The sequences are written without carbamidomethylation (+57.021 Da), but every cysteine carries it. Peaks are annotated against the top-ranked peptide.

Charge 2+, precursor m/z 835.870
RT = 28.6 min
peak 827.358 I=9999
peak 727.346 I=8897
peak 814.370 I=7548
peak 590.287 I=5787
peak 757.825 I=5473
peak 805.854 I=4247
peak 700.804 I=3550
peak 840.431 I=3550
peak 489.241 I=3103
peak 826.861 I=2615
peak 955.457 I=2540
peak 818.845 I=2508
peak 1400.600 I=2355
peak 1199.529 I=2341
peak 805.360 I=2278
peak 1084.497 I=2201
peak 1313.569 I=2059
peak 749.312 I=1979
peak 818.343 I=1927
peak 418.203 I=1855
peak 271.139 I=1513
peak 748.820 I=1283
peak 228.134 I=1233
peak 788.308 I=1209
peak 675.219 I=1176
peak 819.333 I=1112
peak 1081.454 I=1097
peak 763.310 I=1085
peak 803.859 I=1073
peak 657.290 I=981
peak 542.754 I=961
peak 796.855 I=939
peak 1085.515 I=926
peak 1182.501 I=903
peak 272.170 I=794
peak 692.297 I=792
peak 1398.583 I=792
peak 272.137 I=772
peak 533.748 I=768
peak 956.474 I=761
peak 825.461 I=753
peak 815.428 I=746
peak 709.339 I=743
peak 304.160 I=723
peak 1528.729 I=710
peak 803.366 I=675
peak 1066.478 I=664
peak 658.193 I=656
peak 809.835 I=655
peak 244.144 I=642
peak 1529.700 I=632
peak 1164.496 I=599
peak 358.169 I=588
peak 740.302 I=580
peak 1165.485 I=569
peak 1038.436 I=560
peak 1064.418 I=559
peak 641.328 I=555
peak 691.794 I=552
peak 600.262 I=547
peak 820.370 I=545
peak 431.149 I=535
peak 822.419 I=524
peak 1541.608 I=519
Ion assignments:
ion	m/z
b2	271.139
y2	304.160
b3	358.169
y3	418.203
internal NSND	431.149
y4	489.241
y9-H2O^2+	533.748
y9^2+	542.754
y5	590.287
y10^2+	600.262
y11^2+	657.290
y12-H2O^2+	691.794
y12-NH3^2+	692.297
y12^2+	700.804
y6-H2O	709.339
y6	727.346
b13-NH3^2+	740.302
b13^2+	748.820
y13-NH3^2+	749.312
y13^2+	757.825
y7-H2O	822.419
precursor-H2O^2+	826.861
precursor-NH3^2+	827.358
y7	840.431
y8	955.457
b9-NH3	1064.418
b9	1081.454
y9	1084.497
b10-H2O	1164.496
b10	1182.501
y10	1199.529
y11	1313.569
y12	1400.600
Suggested sequence: [Carbamyl]-LNSNDEDIHTANER
Confidence: 99%
Runners-up: none
Modified residues: carbamylation on the N-terminus
Chemical formula: C65H103N23O29
Theoretical neutral mass: 1669.7292 Da
Intensity explained: 65%
Bonds covered: 13 of 13
Taxon: Homo sapiens

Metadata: The specimen is from Homo sapiens. Experimental condition: strain: BT-474; material: cultured breast cancer cells; extract: full proteome, hydrophilic strong anion exchange fractionation; fraction: 16. Digestion enzyme: trypsin. Peptides were fragmented with HCD.